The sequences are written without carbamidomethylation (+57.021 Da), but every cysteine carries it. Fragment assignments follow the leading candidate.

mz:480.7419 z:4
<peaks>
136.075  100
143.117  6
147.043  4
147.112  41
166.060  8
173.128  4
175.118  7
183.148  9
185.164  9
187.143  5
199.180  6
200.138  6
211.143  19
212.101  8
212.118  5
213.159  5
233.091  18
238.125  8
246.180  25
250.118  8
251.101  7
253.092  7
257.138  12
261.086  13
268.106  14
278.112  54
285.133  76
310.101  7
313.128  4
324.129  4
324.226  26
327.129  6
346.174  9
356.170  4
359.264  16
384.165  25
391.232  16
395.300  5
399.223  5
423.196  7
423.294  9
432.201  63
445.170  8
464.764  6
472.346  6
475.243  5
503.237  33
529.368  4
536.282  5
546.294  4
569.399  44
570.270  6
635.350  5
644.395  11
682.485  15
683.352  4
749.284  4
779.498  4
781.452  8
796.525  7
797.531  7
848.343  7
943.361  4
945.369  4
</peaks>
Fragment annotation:
- 136.075: immonium Y
- 285.133: b2
- 432.201: b3
- 147.112: y1
- 503.237: b4
- 246.180: y2
- 391.232: y7++
- 359.264: y3
- 257.138: a2
- 644.395: y6
- 185.164: internal VL-CO
- 781.452: y7
- 212.101: internal PN
- 253.092: internal HD
- 423.196: internal HDAV
- 464.764: y8++
- 327.129: internal PND
- 399.223: internal DAVL
- 213.159: internal VL
- 475.243: a4
- 324.129: internal HDA
- 529.368: y5
- 356.170: internal HFA
- 546.294: y9++
Suggested sequence: FHFAPNDYFHDAVLVK
Confidence: 0.99
Competing matches: none found
Mods: none; Share of listed intensity explained: 53%; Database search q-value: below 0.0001; Source protein: Nucleosome assembly protein (PTTT1_LOCUS4359, A0A8J9S2E6); Location: 169-184; Precursor neutral mass: 1918.938 Da
Another precursor seems to contribute: YNIPLLVK, 2+, precursor 480.30. Ions: b2 278.112, y4 472.346, y5 569.399, y6 682.485, y7 796.525

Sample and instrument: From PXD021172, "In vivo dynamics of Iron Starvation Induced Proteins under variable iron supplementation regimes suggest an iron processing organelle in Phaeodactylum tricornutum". Sample organism: Phaeodactylum tricornutum. Experimental condition: material: cells. Enzyme used for proteolysis: trypsin. The instrument was Q Exactive Plus.